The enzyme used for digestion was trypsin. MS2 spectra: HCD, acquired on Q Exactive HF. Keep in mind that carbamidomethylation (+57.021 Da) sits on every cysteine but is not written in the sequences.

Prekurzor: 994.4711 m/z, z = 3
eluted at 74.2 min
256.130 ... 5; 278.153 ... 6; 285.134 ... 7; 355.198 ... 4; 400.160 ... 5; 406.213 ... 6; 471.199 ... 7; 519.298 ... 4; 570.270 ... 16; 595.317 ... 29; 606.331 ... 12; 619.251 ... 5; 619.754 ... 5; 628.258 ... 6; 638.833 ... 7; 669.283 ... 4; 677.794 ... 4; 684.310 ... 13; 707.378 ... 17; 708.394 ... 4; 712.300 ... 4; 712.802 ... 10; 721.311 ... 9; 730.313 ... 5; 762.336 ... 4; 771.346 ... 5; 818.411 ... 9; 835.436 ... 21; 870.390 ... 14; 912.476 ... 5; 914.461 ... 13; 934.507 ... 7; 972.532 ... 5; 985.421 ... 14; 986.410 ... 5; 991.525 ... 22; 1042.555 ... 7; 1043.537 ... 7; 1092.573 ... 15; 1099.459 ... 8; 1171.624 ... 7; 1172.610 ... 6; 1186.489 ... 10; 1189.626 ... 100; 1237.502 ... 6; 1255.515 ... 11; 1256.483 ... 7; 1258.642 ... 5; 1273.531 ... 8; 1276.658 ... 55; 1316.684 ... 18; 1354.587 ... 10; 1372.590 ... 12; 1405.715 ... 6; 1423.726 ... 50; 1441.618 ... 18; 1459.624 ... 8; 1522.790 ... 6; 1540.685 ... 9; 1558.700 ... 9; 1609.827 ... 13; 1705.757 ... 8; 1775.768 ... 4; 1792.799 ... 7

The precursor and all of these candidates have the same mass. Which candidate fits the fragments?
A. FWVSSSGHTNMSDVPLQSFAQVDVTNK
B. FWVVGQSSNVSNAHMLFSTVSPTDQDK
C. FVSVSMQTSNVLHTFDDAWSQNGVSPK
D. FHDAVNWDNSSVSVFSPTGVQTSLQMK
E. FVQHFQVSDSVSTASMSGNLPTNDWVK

D, that is, FHDAVNWDNSSVSVFSPTGVQTSLQMK.

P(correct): 99%
Explained peaks:
ion	m/z
internal PTG	256.13
y_2+	278.15
b_2+	285.13
internal PTGV	355.20
b_3+	400.16
y_3+	406.21
b_4+	471.20
y_4+	519.30
b_5+	570.27
y_11++	595.32
y_5+	606.33
b_11-H2O++	628.26
y_12++	638.83
b_12-H2O++	677.79
b_6+	684.31
y_6+	707.38
b_13-H2O++	721.31
b_13++	730.31
b_14-NH3++	771.35
y_7-NH3+	818.41
y_7+	835.44
b_7+	870.39
y_8+	934.51
b_8+	985.42
y_9+	991.53
y_10+	1092.57
b_9+	1099.46
y_11-H2O+	1171.62
y_11-NH3+	1172.61
b_10+	1186.49
y_11+	1189.63
b_11-H2O+	1255.52
b_11-NH3+	1256.48
y_12-H2O+	1258.64
b_11+	1273.53
y_12+	1276.66
b_12-H2O+	1354.59
b_12+	1372.59
y_13-H2O+	1405.72
y_13+	1423.73
b_13-H2O+	1441.62
b_13+	1459.62
y_14+	1522.79
b_14-H2O+	1540.69
b_14+	1558.70
y_15+	1609.83
b_15+	1705.76
b_16-NH3+	1775.77
b_16+	1792.80